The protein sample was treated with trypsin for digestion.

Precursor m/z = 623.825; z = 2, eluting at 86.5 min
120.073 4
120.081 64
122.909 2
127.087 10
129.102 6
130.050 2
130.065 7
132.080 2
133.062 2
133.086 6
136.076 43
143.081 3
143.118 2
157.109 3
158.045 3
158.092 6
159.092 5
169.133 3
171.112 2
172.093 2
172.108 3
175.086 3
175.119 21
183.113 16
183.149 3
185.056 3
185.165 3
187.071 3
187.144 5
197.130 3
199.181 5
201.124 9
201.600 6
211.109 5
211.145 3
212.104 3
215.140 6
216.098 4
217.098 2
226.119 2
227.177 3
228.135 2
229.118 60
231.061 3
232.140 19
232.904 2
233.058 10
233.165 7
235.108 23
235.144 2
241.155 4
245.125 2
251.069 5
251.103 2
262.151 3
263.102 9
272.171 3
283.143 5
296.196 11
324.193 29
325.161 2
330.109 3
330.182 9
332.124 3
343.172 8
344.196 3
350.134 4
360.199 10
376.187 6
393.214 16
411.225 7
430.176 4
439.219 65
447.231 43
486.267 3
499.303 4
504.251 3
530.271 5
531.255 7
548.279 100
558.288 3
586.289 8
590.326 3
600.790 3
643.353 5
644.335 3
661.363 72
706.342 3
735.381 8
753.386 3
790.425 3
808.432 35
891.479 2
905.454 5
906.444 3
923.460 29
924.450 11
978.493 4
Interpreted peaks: y1 175.119, y2 232.140, y3 360.199, y4 447.231, y5 548.279, y6 661.363, y7 808.432, y8 923.460, b2 211.109, b3 324.193, b4 439.219, b5 586.289, y1-18 157.109, y1-17 158.092, y3-17 343.172, y5-18 530.271, y5-17 531.255, y6-18 643.353, y6-17 644.335, y7-18 790.425, y8-18 905.454, a2 183.113, a3 296.196, a4 411.225, int LT-28 187.144, int LT-18 197.130, int ID-28 201.124, int LT 215.140, int SQ 216.098, int ID 229.118, int DF-28 235.108, int DF 263.102, int IDF 376.187, imm. F 120.081
Shortlist: {"(pyro)-QVIDFLTSQGR": "secure"}
Mods: cyclisation to pyroglutamate on the N-terminus
Molecular formula: C55H87N15O18
Matched intensity: 71%
Cleavages seen: 9 of 10
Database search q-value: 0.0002
Source protein: Peptidase M1 leukotriene A4 hydrolase/aminopeptidase C-terminal domain-containing protein (PTSG_12699, F2UIG6)
Protein positions: 547-557
Organism: Salpingoeca rosetta
Neutral mass: 1245.635 Da
Order not shown by the fragments: Q1-V2